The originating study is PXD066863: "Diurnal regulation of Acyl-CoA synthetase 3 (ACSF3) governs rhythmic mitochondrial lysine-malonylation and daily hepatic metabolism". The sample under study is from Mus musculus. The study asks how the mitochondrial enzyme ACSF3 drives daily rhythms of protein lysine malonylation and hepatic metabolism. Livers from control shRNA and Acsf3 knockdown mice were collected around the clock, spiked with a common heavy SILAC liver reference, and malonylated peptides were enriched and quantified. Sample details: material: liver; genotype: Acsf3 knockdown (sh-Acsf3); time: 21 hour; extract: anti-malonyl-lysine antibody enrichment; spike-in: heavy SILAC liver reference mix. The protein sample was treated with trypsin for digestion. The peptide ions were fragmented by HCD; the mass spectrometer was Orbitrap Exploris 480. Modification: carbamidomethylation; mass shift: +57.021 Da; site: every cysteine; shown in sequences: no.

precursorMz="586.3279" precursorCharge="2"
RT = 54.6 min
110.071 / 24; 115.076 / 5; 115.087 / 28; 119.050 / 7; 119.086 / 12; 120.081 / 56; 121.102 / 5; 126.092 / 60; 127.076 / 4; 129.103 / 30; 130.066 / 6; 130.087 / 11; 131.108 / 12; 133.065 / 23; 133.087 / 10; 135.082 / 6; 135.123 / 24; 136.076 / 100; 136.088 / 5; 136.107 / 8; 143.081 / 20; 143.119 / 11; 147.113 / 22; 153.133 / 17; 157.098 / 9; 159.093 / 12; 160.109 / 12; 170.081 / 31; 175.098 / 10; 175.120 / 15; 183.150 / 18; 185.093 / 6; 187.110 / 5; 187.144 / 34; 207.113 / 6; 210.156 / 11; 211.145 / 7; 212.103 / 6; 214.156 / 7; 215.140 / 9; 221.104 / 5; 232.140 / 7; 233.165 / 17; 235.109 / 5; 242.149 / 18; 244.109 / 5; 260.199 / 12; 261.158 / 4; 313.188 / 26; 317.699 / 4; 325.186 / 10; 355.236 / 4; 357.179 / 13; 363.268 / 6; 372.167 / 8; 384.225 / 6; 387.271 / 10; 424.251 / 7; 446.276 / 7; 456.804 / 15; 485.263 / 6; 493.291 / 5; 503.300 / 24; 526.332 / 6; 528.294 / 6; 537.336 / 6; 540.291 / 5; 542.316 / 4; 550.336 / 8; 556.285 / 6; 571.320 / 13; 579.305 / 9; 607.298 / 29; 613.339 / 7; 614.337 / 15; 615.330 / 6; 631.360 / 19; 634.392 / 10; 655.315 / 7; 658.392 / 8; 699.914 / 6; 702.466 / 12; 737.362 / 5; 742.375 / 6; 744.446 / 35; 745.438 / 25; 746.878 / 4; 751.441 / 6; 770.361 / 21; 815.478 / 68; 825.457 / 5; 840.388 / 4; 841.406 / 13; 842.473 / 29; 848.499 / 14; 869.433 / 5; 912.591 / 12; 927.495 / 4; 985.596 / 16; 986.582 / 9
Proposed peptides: {"AAK(mal)AIQGWLK": 0.99}
Elemental formula: C54H86N14O15 | Monoisotopic mass: 1170.6397 Da | Source protein: Triokinase/FMN cyclase (Tkfc, Q8VC30) | Neutral mass: 1170.641 Da
Matched peaks:
- 815.478: y7
- 744.446: y6
- 129.103: y1-H2O
- 115.087: a2
- 313.188: int. AIQ
- 503.300: y4
- 147.113: y1
- 143.081: b2
- 631.360: y5
- 614.337: y5-NH3
- 357.179: b3
- 260.199: y2
- 159.093: Imm-W
- 130.087: y1-NH3
- 372.167: int. QGW
- 446.276: y3